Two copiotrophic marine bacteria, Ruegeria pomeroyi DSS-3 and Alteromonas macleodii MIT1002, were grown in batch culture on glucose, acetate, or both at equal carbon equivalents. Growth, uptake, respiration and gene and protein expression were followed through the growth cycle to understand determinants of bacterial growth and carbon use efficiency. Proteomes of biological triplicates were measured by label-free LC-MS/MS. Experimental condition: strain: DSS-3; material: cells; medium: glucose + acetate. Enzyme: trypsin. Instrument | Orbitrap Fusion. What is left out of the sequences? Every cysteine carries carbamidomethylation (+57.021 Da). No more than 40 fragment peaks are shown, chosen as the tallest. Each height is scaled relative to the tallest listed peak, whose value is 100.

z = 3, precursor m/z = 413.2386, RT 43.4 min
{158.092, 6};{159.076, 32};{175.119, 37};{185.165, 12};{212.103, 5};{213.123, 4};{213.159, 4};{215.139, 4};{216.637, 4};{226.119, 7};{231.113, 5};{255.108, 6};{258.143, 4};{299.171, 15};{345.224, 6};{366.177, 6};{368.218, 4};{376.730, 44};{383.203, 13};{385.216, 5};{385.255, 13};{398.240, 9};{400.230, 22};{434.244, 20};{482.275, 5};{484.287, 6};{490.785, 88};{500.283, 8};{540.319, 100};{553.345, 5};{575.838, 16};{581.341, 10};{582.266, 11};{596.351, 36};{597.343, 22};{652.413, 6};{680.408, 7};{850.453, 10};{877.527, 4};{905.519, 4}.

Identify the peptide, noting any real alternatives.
{"SAVLDRPVPQR": "almost certain"}

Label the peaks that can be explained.
158.092 y1-NH3, 159.076 b2, 175.119 y1, 185.165 internal-VL-CO, 213.159 internal-VL, 226.119 internal-PQ, 258.143 b3, 368.218 y6-NH3++, 376.730 y6++, 383.203 y3-NH3, 385.216 internal-LDR, 400.230 y3, 434.244 y7++, 482.275 y4-NH3, 484.287 internal-VLDR, 490.785 y8++, 540.319 y9++, 575.838 y10++, 596.351 y5, 850.453 y7-NH3

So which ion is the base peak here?
Peak m/z 540.319 -> y9++: the last 9 residues (VLDRPVPQR), charge 2+.

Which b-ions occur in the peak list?
b2 and b3.

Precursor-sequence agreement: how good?
Using the theoretical m/z of 413.2386, one obtains an error of +0.1 ppm.